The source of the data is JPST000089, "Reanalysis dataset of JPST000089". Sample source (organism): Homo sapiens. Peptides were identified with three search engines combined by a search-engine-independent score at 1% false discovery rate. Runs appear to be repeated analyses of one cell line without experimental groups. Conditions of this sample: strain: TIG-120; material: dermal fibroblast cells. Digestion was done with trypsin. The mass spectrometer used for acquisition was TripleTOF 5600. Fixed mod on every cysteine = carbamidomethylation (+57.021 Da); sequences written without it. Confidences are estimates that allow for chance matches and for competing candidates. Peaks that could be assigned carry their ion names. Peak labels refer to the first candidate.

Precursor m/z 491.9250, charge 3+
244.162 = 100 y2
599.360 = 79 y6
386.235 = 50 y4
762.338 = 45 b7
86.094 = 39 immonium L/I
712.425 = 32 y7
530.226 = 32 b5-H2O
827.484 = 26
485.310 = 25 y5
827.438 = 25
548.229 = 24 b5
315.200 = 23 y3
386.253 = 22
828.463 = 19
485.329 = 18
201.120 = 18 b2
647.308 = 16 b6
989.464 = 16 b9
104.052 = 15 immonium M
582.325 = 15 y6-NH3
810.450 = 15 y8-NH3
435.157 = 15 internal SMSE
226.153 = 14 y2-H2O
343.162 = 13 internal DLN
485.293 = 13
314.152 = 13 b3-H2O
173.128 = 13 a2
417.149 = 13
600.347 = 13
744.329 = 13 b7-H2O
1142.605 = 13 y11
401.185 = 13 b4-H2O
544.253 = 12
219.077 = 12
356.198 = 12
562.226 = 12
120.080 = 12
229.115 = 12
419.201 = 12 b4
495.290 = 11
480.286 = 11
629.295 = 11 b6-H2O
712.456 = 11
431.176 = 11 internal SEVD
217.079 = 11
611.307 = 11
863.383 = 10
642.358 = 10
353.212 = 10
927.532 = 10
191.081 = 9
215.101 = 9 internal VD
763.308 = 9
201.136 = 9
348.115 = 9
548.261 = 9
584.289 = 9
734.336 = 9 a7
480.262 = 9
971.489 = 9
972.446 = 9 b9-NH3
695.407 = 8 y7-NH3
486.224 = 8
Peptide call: ISMSEVDLNVAAPK
Est. probability: 99%
Other contenders: none found
Modifications: none
Monoisotopic mass: 1472.7545 Da
Explained intensity: 65%
Cleavages seen: 11 of 13
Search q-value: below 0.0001
Protein's organism: Homo sapiens
Order not fixed by the main ion series: I1-S2, P13-K14